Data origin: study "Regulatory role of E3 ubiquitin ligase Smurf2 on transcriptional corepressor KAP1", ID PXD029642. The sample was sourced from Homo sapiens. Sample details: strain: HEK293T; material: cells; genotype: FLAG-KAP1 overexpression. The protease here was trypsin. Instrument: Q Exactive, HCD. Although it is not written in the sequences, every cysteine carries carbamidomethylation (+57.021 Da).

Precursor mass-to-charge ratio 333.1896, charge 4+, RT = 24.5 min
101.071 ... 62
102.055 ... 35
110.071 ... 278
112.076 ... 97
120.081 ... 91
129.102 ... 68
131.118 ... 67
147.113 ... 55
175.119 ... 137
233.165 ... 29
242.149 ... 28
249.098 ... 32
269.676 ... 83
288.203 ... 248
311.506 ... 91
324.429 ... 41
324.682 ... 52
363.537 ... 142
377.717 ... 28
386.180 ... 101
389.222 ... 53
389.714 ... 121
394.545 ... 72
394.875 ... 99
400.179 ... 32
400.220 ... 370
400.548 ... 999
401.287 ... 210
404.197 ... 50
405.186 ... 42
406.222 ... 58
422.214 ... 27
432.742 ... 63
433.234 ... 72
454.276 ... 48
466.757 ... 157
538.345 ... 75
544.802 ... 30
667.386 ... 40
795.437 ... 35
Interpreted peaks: y1 (175.119), y2 (288.203), y3 (401.287), y4 (538.345), y4 2+ (269.676), y5 (667.386), y7 2+ (466.757), y7 3+ (311.506), y8 2+ (544.802), y8 3+ (363.537), y9 3+ (406.222), b2 (242.149), y6-H2O 2+ (389.222), y6-NH3 2+ (389.714), internal QK[+27.9949]H (422.214), immonium Q (101.071), immonium E (102.055), immonium H (110.071)
Hits:
1. IQK[+27.9949]HQEHILR - 80%
2. [+27.9949]-IQKHQEHILR - 10%
These differ only in where the modification sits.
Protein: Transcription intermediary factor 1-beta (TRIM28, Q13263)
Taxon: Homo sapiens
Observed mass: 1328.729 Da